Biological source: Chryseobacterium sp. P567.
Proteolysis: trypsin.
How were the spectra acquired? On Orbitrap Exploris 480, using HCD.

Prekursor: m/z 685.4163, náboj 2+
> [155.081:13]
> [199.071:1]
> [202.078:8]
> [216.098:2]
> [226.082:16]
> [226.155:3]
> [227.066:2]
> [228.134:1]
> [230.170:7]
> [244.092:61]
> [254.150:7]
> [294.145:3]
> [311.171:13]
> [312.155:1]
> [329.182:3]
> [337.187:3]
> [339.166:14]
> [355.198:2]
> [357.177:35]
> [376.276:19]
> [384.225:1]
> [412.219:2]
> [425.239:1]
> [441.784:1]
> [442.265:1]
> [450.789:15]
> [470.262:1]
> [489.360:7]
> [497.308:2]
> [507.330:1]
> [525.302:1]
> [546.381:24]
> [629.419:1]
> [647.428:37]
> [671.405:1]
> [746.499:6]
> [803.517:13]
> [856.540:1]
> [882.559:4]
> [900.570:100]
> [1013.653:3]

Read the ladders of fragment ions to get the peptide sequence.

Neutral mass 1368.818 Da (precursor m/z 685.4163, 2+).

y series, C-terminal end first, starting from the mass of water plus a proton (19.018):
y1 376.276: +357.258 = K(+229.16)
y2 489.360: +113.084 = L/I
y3 546.381: +57.021 = G
y4 647.428: +101.047 = T
y5 746.499: +99.071 = V
y6 803.517: +57.018 = G
y7 900.570: +97.053 = P
y8 1013.653: +113.083 = L/I
Taking the last y ion from MH+ leaves 356.17 = unidentified residues

From the N-terminus, the b series, with one proton (1.007) as its origin:
b2 244.092: +243.085 = a gap that fits D + Q, or E + N, or G + W (order open)
b3 357.177: +113.085 = L/I
b4 470.262: +113.085 = L/I

Reading, N- to C-terminus: <243.085>LLPGVTGLK(tmt) (unresolved stretches are given as masses). L stands for leucine or isoleucine, which have the same mass.

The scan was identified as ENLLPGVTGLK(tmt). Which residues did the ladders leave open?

The gap of 243.085 is EN, calculated 243.086.
Peptide mass: 1368.818 Da (calculated).

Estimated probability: 99%
Peak assignments: {"y7": 900.570, "b2": 244.092, "y4": 647.428, "b3": 357.177, "y3": 546.381, "y1": 376.276, "b2-H2O": 226.082, "y7^2": 450.789, "b3-H2O": 339.166, "y6": 803.517, "PG internal": 155.081, "tag ion": 230.170, "PGV internal": 254.150, "y2": 489.360, "y5": 746.499, "y7-H2O": 882.559, "a3": 329.182, "y8": 1013.653, "PGVT internal": 355.198, "a2": 216.098, "b2-NH3": 227.066, "PGVTG internal": 412.219, "y7-H2O^2": 441.784, "PGVTGL internal": 525.302, "a4": 442.265, "y8^2": 507.330, "NL internal": 228.134, "y4-H2O": 629.419, "b4": 470.262}